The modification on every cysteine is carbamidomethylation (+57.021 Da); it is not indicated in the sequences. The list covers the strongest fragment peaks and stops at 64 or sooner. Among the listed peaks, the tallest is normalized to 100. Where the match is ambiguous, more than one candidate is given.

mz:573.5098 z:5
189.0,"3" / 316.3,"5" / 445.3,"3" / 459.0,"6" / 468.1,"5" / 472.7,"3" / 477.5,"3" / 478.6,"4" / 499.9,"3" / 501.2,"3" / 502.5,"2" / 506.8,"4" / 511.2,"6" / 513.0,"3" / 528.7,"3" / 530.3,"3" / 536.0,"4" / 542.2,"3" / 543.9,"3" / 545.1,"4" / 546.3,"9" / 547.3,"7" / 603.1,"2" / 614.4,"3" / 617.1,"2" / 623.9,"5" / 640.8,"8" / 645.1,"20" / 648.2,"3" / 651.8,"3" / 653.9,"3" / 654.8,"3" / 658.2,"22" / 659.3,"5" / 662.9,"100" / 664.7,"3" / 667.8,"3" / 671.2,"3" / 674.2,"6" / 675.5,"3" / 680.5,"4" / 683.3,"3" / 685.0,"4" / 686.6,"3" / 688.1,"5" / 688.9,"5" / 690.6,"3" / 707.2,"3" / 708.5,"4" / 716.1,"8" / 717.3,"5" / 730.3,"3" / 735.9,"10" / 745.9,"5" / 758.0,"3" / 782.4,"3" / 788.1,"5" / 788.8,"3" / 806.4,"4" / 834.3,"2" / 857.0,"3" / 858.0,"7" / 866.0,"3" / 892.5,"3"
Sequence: DTASKFGHGRFQTPAEAKQFLGTLKK
Confidence: 99%
Mods: none | Calculated monoisotopic mass: 2862.5141 Da | Bond coverage: 4 of 25 | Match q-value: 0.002 | Order not shown by the fragments: D1-T13, P14-Q19, G22-K26
Identified fragments: {"y5": 546.3, "y7": 806.4, "y13++": 716.1, "b20+++": 735.9, "a2": 189.0}

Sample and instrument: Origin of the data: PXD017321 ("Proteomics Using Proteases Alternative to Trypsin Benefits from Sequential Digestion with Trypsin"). organism=Schizosaccharomyces pombe OY26. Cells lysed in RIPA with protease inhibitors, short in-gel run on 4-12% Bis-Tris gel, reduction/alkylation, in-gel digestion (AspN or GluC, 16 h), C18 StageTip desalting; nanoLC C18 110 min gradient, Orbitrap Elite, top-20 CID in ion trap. The sample: strain: oy26; material: whole cell lysate; extract: in-gel digest with AspN. The peptides come from proteins digested with Asp-N. These are CID spectra acquired on LTQ Orbitrap Elite. Expect fragment mass errors of up to 0.5 m/z.